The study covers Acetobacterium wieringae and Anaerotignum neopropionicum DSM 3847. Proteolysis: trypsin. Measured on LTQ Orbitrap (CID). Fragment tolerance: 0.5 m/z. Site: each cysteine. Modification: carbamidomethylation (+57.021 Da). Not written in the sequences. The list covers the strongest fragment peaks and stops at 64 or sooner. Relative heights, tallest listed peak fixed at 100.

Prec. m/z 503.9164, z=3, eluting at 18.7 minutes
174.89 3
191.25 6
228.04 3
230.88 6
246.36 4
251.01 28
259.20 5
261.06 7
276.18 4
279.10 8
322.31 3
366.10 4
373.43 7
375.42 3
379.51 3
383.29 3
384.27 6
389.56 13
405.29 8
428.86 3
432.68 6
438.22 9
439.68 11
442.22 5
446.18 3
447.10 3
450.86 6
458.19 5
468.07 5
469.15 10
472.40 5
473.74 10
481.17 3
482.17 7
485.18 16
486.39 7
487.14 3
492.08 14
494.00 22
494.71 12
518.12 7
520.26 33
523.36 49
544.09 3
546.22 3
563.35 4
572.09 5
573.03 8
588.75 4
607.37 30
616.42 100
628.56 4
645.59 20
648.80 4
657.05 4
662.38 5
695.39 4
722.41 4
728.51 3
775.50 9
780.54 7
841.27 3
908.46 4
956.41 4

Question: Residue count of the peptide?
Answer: 13 residues long.

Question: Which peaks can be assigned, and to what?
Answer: 616.42: y11 2+; 523.36: y9 2+; 607.37: y5-H2O; 251.01: a2; 473.74: y8 2+; 573.03: y10 2+; 279.10: b2; 366.10: b3; 546.22: b5-H2O

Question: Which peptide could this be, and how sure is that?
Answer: DYSVVYTGHVQNK
Certainty: secure